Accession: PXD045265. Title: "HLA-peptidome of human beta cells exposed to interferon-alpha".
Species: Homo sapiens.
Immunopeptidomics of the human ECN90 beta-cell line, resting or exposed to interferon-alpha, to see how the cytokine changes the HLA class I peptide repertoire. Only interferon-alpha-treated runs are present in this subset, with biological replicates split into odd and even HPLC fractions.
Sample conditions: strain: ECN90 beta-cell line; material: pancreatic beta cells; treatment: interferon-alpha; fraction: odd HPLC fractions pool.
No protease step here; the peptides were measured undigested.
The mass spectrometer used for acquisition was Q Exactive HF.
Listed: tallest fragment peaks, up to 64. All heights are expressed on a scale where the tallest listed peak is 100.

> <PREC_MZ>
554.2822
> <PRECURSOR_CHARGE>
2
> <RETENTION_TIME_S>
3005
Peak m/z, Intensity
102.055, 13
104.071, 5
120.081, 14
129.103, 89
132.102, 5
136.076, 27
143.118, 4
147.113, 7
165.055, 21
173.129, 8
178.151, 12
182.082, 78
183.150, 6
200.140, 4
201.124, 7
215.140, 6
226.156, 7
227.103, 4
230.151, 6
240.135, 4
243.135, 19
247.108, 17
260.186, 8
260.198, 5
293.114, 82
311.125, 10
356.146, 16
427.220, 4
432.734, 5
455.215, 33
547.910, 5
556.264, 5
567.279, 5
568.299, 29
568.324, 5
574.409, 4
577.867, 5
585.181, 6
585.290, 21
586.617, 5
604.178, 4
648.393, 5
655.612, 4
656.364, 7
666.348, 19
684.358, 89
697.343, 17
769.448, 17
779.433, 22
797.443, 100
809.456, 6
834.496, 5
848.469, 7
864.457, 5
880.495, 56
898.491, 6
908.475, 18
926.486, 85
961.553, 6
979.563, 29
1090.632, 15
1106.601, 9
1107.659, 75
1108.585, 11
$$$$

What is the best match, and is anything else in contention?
{"KTPEEVIEY": "almost certain, 99%"}

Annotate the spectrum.
* 102.055 = imm E
* 136.076 = imm Y
* 182.082 = y1
* 215.140 = int(IE-28)
* 227.103 = int(PE)
* 230.151 = b2
* 243.135 = int(IE)
* 293.114 = y2-18
* 311.125 = y2
* 356.146 = int(PEE)
* 455.215 = int(PEEV)
* 567.279 = b5-18
* 568.299 = int(PEEVI)
* 585.290 = b5
* 656.364 = a6
* 666.348 = b6-18
* 684.358 = b6
* 697.343 = int(PEEVIE)
* 769.448 = a7
* 779.433 = b7-18
* 797.443 = b7
* 898.491 = a8
* 908.475 = b8-18
* 926.486 = b8

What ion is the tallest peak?
The identity of the m/z 797.443 peak is b7: the first 7 residues (KTPEEVI), charge 1+.

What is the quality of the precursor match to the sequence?
Using the theoretical m/z of 554.2821, one obtains an error of +0.3 ppm.

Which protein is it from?
SWI/SNF-related matrix-associated actin-dependent regulator of chromatin subfamily A member 5 (SMARCA5, O60264), residues 875 to 883.

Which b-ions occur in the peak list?
b2, b5, b6, b7 and b8.